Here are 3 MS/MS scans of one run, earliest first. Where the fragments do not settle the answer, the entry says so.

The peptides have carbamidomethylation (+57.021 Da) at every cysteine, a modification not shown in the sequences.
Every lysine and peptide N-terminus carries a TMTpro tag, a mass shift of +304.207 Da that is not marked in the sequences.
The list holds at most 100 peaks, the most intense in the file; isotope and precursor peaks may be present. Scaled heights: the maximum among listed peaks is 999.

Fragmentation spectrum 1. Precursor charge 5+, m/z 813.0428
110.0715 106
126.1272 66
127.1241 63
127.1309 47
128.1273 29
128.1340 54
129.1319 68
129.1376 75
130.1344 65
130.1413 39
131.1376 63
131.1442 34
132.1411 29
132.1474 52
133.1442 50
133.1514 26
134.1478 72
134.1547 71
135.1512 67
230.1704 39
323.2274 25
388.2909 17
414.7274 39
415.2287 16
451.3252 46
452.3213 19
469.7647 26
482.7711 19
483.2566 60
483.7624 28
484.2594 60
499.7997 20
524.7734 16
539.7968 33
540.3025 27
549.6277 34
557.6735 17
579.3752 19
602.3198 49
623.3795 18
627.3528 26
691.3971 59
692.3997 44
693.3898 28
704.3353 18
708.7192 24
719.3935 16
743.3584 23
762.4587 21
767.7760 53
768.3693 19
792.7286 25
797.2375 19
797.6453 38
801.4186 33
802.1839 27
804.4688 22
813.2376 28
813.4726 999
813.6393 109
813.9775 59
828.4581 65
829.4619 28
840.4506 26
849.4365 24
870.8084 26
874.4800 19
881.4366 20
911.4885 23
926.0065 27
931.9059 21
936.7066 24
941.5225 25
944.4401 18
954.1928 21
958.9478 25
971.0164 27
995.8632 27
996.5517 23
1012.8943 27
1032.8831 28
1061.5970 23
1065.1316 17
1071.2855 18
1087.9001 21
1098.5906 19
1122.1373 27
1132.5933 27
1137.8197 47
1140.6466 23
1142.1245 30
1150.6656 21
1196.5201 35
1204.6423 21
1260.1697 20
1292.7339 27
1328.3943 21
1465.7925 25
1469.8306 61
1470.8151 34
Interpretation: ALSDHHIYLEGTLLKPNM(ox)VTPGHACTQK at M+1
Est. probability: 60%
Alternatives: ALSDHHIYLEGTLLKPNMVTP(ox)GHACTQK at M+1 20%; ALSDHHIYLEGTLLKP(ox)NMVTPGHACTQK at M+1 5%
Localization is not certain.
Marked peaks (first sequence):
- 110.0715: Imm-H
- 129.1376: tag reporter
- 134.1478: tag reporter
- 134.1547: tag reporter
- 129.1319: tag reporter
- 135.1512: tag reporter
- 126.1272: tag reporter
- 130.1344: tag reporter
- 131.1376: tag reporter
- 127.1241: tag reporter
- 483.2566: b6++
- 691.3971: b4+
- 128.1340: tag reporter
- 132.1474: tag reporter
- 133.1442: tag reporter
- 127.1309: tag reporter
- 692.3997: b4+ isotope
- 414.7274: b5++
- 130.1413: tag reporter
- 131.1442: tag reporter
- 539.7968: b7++
- 128.1273: tag reporter
- 132.1411: tag reporter
- 483.7624: b6++ isotope
- 540.3025: b7++ isotope
- 840.4506: y4+
- 133.1514: tag reporter
- 911.4885: y5+
- 1150.6656: b15++
- 579.3752: y2+
- 415.2287: b5++ isotope
- 524.7734: y6++

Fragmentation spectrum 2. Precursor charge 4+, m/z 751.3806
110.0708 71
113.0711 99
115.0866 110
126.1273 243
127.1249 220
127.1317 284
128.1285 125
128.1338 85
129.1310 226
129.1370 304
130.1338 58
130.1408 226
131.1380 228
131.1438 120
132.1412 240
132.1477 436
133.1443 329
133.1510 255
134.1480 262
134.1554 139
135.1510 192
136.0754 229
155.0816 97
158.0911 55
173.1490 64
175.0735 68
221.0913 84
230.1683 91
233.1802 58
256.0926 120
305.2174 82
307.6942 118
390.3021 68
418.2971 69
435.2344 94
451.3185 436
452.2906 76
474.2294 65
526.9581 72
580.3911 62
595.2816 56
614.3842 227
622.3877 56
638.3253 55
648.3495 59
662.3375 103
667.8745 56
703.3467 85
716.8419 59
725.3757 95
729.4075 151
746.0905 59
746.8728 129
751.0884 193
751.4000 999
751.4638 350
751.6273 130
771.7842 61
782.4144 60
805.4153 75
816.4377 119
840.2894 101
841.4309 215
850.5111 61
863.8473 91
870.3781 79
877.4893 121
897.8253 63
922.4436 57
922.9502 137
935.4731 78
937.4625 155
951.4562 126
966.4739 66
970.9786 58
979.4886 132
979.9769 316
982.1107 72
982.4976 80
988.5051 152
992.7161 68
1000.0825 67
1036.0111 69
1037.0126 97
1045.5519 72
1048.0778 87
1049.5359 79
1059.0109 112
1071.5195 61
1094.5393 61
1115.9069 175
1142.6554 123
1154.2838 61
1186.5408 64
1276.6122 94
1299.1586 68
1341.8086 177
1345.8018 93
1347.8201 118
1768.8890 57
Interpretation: FSWGAEGQRPGFGYGGRASDYK at M+1
Est. probability: 85%
Alternatives: another sequence or form 15%
Theoretical neutral mass: 3000.5128 Da; Explained intensity: 50%
Marked peaks:
- 451.3185: y1+
- 132.1477: tag reporter
- 133.1443: tag reporter
- 979.9769: b16++
- 129.1370: tag reporter
- 127.1317: tag reporter
- 134.1480: tag reporter
- 133.1510: tag reporter
- 126.1273: tag reporter
- 132.1412: tag reporter
- 136.0754: Imm-Y
- 131.1380: tag reporter
- 614.3842: y2+
- 129.1310: tag reporter
- 130.1408: tag reporter
- 127.1249: tag reporter
- 841.4309: b13++
- 135.1510: tag reporter
- 729.4075: y3+
- 134.1554: tag reporter
- 922.9502: b14++
- 746.8728: precursor-NH3++++
- 951.4562: b15++
- 128.1285: tag reporter
- 131.1438: tag reporter
- 816.4377: y4+
- 307.6942: y2++
- 662.3375: b9++
- 435.2344: y5-H2O++
- 128.1338: tag reporter
- 982.4976: b6+
- 452.2906: b1+
- 782.4144: b4+
- 130.1338: tag reporter
- 970.9786: b16-H2O++

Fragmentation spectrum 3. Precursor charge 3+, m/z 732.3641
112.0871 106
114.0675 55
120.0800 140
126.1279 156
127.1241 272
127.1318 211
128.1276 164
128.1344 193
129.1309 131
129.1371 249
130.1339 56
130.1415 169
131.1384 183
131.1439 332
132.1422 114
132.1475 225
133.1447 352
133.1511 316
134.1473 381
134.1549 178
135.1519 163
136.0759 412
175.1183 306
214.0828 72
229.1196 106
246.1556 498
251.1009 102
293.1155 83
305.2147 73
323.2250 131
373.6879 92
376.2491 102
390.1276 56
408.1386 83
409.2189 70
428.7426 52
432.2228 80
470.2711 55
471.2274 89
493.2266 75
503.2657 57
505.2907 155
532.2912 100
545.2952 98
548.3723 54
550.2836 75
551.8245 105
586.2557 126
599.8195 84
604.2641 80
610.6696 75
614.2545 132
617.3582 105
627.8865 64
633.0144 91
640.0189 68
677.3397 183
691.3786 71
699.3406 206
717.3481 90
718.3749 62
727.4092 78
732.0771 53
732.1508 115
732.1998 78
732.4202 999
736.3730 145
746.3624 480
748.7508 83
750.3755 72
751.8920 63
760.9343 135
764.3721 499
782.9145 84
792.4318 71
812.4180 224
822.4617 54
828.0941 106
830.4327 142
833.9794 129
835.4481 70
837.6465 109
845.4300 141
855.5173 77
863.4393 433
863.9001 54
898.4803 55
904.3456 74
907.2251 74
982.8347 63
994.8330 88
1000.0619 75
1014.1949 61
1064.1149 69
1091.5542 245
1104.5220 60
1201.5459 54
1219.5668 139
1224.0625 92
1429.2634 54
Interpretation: unidentified

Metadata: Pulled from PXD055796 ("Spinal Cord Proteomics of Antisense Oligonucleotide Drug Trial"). This one is from Homo sapiens. Conditions of this sample: run type: fraction series; material: spinal cord tissue; extract: high-pH reversed-phase peptide fraction; fraction: 23. Enzyme used for proteolysis: trypsin. Instrument = Orbitrap Astral; fragmentation = HCD.